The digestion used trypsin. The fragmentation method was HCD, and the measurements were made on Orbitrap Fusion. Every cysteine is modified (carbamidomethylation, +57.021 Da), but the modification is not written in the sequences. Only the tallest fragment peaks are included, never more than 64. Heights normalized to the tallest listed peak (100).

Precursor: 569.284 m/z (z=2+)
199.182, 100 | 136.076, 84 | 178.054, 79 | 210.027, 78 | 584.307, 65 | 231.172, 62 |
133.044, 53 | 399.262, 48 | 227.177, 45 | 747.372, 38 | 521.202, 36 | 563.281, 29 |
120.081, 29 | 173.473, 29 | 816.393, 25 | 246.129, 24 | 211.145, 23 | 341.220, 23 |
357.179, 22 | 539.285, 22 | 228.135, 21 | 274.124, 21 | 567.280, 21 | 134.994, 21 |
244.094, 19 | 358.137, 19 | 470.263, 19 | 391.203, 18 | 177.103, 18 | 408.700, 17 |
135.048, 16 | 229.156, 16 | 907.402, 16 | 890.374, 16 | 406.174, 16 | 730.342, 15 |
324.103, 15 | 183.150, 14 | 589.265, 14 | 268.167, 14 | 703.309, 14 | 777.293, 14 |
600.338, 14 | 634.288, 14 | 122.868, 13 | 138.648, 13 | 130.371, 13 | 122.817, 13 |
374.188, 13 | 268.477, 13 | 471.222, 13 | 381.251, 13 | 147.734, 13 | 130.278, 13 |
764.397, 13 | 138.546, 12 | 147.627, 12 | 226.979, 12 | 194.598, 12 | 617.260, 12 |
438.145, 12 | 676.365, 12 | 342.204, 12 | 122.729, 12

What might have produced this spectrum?
LIDGANYCLV
Confidence: high, 99%

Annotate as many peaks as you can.
mz,ion
133.044,immonium C(cam)
136.076,immonium Y
199.182,a2
227.177,b2
231.172,y2
244.094,internal-DGA
342.204,b3
357.179,internal-IDGA
358.137,internal-DGAN
391.203,y3
406.174,internal-GANY
438.145,internal-NYC
470.263,b5
567.280,b6-NH3
584.307,b6
730.342,b7-NH3
747.372,b7
890.374,b8-NH3
907.402,b8